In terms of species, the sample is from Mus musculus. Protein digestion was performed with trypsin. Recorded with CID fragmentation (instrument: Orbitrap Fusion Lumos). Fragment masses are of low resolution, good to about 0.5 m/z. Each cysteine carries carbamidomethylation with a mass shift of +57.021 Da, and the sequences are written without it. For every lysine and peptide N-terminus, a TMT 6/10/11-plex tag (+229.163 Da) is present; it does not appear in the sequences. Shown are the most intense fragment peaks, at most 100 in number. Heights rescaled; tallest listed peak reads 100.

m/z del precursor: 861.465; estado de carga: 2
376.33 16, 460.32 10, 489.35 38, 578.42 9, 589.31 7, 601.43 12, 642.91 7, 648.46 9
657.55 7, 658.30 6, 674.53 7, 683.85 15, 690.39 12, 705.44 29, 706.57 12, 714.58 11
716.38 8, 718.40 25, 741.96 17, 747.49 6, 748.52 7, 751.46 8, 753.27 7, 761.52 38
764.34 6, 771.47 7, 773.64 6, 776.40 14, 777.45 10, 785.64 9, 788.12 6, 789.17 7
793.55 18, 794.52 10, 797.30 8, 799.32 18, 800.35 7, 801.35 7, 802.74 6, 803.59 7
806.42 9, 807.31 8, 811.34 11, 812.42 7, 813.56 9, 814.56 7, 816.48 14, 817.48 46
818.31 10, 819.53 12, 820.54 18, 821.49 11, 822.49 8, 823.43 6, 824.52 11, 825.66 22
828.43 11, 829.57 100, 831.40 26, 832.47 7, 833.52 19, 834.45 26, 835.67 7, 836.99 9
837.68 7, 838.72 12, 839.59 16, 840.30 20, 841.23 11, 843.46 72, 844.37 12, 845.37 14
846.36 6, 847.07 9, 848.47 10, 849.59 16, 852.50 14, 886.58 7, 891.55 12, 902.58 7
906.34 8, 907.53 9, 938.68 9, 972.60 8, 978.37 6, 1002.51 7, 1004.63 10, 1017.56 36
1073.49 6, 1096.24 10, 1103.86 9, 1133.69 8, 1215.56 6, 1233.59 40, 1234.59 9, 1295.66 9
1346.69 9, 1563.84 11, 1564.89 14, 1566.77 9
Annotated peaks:
y1	376.33
y2	489.35
y4	705.44
y5	820.54
y6	891.55
y7	1004.63
y8	1133.69
b2	460.32
b3	589.31
b4	718.40
b5	831.40
b6	902.58
b7	1017.56
b9	1233.59
b10	1346.69
b9-18	1215.56
a4	690.39
precursor-18^2	852.50
y4 iso1	706.57
y5 iso1	821.49
b5 iso1	832.47
b9 iso1	1234.59
Plausible peptides:
1. TEEEIADTDLK, 0.99
PTMs: only the fixed ones | Formula: C68[13C]8H126N14[15N]2O28 | Calculated mass: 1720.9137 Da | Intensity explained: 27% | Protein match: Cyclin-D-binding Myb-like transcription factor 1 (Dmtf1, Q8CE22) | Residues: 652-662